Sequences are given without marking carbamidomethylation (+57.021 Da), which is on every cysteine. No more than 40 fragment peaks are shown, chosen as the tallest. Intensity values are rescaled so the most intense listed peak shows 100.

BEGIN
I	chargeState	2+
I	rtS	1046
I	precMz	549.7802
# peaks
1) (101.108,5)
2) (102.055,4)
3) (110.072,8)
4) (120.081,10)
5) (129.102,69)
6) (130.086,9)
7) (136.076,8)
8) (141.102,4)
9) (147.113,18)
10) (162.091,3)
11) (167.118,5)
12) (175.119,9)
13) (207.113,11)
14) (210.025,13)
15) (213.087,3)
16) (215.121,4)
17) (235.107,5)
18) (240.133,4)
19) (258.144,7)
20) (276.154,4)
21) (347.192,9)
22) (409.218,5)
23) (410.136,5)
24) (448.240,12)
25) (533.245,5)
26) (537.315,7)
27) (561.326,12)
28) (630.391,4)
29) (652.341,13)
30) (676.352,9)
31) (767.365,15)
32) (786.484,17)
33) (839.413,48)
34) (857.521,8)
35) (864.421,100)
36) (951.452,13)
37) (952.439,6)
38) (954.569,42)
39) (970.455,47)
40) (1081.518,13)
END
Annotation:
  147.113 y1 +K
  276.154 y2 +E
  347.192 y3 +A
  448.240 y4 +T
  561.326 y5 +I
  676.352 y6 +D
  839.413 y7 +Y
  970.455 y8 +M
  952.439 b8
  129.102 y1-H2O
  130.086 y1-NH3
  258.144 y2-H2O
  101.108 a1
  410.136 int(MYD)
  102.055 E immonium
  136.076 Y immonium
Peptide matches:
1) KMYDITAEK (99%)
Modified residues: none; Molecular formula: C48H79N11O16S; Monoisotopic mass: 1097.5427 Da; Precursor mass error: +2.9 ppm; Protein match: Ribosomal protein L23, putative (ACA1_164710, L8GRL5); Position in protein: 169-177; Organism: Acanthamoeba castellanii

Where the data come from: Sample species: Acanthamoeba castellanii str. Neff. Protease for the digest: trypsin.